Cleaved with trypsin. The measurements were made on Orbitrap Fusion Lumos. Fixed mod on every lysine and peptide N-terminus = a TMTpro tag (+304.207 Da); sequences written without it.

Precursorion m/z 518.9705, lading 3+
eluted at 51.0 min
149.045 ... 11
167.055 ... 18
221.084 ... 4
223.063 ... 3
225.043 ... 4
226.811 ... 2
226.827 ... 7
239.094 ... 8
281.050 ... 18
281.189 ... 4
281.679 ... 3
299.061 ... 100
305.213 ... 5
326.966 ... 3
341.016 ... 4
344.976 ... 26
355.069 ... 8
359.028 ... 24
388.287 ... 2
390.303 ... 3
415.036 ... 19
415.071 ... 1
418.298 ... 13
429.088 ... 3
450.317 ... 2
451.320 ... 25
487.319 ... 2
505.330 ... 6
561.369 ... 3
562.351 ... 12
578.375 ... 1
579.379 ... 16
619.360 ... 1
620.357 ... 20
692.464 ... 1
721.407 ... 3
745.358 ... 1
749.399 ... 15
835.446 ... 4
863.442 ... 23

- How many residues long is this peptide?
  The peptide is 8 residues long.

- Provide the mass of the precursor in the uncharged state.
  Mass (neutral) 1553.890 Da, computed as (m/z − 1.00728) × 3.

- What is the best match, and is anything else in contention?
  * ISDENIQK, 0.99

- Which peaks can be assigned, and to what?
  y2-NH3(2+) at 281.679 | intact tag at 305.213 | a1 at 390.303 | b1 at 418.298 | y1 at 451.320 | b2-H2O at 487.319 | b2 at 505.330 | y2-H2O at 561.369 | y2-NH3 at 562.351 | y2 at 579.379 | b3 at 620.357 | y3 at 692.464 | a4 at 721.407 | b4 at 749.399 | a5 at 835.446 | b5 at 863.442

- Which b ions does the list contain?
  b1, b2, b3, b4 and b5.

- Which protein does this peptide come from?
  Transport protein involved in the [Fe-S] cluster assembly (sufD, Q6MRA4), residues 395 to 402.